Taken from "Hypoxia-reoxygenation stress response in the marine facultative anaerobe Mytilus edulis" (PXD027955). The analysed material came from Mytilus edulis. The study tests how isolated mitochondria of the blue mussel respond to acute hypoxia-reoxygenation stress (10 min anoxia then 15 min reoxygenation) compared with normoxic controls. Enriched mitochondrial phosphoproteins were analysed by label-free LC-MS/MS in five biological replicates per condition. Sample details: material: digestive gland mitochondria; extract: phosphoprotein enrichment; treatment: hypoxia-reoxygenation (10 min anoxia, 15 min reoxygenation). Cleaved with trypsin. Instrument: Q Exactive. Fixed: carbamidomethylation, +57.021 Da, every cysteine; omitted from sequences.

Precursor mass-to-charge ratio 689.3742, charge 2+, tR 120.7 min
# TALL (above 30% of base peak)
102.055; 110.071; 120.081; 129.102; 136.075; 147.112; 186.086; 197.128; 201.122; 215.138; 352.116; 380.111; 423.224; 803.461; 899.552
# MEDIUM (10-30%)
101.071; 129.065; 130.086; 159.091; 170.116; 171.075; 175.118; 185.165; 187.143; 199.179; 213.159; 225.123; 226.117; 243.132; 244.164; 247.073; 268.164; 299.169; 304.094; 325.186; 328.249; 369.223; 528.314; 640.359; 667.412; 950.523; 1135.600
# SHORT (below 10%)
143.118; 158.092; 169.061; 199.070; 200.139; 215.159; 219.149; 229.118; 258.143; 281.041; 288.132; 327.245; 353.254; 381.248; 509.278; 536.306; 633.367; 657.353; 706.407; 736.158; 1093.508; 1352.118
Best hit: EIGQFPGLIFEK (secure)
Molecular formula: C66H100N14O18
Theoretical neutral mass: 1376.7340 Da
Error: -0.1 ppm
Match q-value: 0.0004
Taxon: Mytilus edulis
Assignments:
ion	m/z
Q immonium	101.071
a1	102.055
F immonium	120.081
y1-H2O	129.102
y1-NH3	130.086
y1	147.112
a2	215.138
b2-H2O	225.123
b2	243.132
y2-H2O	258.143
internal-PGL	268.164
internal-IGQ	299.169
internal-PGLI	381.248
y3	423.224
internal-PGLIF	528.314
y4	536.306
internal-PGLIFE	657.353
y6	706.407
y7	803.461
y8	950.523
y10	1135.600